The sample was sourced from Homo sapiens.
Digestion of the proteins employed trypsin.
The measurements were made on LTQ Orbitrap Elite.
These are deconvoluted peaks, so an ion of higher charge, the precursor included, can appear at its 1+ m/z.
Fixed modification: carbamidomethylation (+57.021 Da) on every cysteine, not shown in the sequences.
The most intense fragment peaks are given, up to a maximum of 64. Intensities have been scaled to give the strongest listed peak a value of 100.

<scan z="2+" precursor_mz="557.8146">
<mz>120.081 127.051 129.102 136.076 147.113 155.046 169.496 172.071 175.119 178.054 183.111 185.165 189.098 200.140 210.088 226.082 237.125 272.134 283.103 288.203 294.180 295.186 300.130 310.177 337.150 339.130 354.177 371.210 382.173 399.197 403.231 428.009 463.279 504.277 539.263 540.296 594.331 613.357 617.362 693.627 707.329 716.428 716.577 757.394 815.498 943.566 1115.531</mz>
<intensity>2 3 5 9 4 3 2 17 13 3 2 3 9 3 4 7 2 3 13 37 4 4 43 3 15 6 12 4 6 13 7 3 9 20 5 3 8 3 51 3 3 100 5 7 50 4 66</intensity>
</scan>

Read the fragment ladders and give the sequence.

The uncharged mass of the precursor at m/z 557.8146 (2+) is 1113.615 Da.

The y series is read from the C-terminus and starts from water plus a proton (19.018):
y1 175.119: +156.101 = R
y2 288.203: +113.084 = L/I
y3 403.231: +115.028 = D
y4 504.277: +101.046 = T
y5 617.362: +113.085 = L/I
y6 716.428: +99.066 = V
y7 815.498: +99.070 = V
Difference between MH+ and the last y ion: 299.12 = a gap (residues unknown)

b series from the N-terminal end, starting value H+ (1.007):
b2 172.071: +171.064 = a gap (could be G + N, in either order)
b3 300.130: +128.059 = Q
b4 399.197: +99.067 = V

Reading, N- to C-terminus: <gap 171.064>QVVLTDLR (unresolved stretches are given as masses). L = Leu or Ile.

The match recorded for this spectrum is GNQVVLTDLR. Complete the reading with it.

171.064: GN, 171.064 by calculation
Peptide mass: 1113.614 Da (calculated).

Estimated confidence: 0.99
Assignments:
  175.119 y1
  288.203 y2
  403.231 y3
  504.277 y4
  617.362 y5
  716.428 y6
  815.498 y7
  172.071 b2
  300.130 b3
  399.197 b4
  463.279 y8-H2O++
  155.046 b2-NH3
  283.103 b3-NH3
  382.173 b4-NH3
  272.134 a3